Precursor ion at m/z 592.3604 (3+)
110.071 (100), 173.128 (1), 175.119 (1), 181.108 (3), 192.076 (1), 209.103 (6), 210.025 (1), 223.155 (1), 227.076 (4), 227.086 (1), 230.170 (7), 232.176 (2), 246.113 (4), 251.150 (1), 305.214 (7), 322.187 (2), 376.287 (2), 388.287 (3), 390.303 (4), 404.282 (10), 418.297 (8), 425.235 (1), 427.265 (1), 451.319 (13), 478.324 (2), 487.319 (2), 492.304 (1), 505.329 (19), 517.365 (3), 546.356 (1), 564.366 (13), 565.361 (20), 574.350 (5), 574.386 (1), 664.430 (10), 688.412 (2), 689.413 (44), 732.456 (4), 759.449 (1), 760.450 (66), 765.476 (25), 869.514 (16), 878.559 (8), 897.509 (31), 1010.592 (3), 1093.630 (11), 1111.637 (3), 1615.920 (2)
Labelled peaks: y1 451.319, y2 565.361, y3 664.430, y4 765.476, y5 878.559, b1 404.282, b2 517.365, b3 574.386, b4 689.413, b5 760.450, b6 897.509, b7 1010.592, b8 1111.637, b8-18 1093.630, a1 376.287, a5 732.456, a6 869.514, internal AH-28 181.108, internal AH 209.103, internal HI-28 223.155, internal HI 251.150, internal AHI 322.187, imm H 110.071, intact tag 305.214
Proposed sequence: [TMTpro]-VLGDAHITVNK[TMTpro] [confident, 99%]
PTMs: a TMTpro tag on the N-terminus and a TMTpro tag on K11
Calculated monoisotopic mass: 1774.0598 Da
Precursor mass error: -0.2 ppm
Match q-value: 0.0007
Precursor neutral mass: 1774.059 Da

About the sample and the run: The digesting enzyme was trypsin. The spectra were recorded on Orbitrap Exploris 480. The peak lists were processed by MaxQuant, which moves fragments of known charge to their 1+ m/z.